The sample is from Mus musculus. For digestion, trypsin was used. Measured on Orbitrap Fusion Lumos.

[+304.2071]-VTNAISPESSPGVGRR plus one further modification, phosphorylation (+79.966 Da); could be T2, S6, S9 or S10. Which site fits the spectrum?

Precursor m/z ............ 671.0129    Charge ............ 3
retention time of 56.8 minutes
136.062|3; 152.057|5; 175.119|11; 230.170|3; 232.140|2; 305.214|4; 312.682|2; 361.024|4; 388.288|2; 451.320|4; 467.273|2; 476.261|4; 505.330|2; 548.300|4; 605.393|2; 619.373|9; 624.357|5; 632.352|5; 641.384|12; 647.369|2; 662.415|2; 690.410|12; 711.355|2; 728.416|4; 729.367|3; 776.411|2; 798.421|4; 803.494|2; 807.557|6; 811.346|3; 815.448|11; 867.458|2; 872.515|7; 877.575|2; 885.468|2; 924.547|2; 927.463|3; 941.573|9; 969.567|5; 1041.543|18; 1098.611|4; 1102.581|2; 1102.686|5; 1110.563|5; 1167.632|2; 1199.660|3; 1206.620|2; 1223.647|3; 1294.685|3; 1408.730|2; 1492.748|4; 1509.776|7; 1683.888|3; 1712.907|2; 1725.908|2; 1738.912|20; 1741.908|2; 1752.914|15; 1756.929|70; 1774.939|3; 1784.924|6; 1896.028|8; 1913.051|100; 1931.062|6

The modification must be on S6, not on S9, to fit y8 at 815.448 and y10 at 1041.543. Judged by b2 at 505.330, b3 at 619.373 and b4 at 690.410, the fit is to S6 and not to T2. Ion(s) y7 at 728.416, y8 at 815.448 and y10 at 1041.543: match for S6, no match for S10. It is on S6, making the peptide [+304.2071]-VTNAIS[+79.9663]PESSPGVGRR.

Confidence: confident
Ions assigned:
1041.543,y10
641.384,y6
690.410,b4
815.448,y8
175.119,y1
619.373,b3
1509.776,y15-H3PO4
872.515,b6-H3PO4
1110.563,y11-H3PO4
969.567,b7-H3PO4
624.357,y6-NH3
728.416,y7
798.421,y8-NH3
1098.611,b8-H3PO4
305.214,intact tag
1223.647,y12-H3PO4
927.463,y9-NH3
1294.685,y13-H3PO4
505.330,b2
1408.730,y14-H3PO4
803.494,b5
662.415,a4
312.682,y6-NH3²⁺
467.273,int PGVGR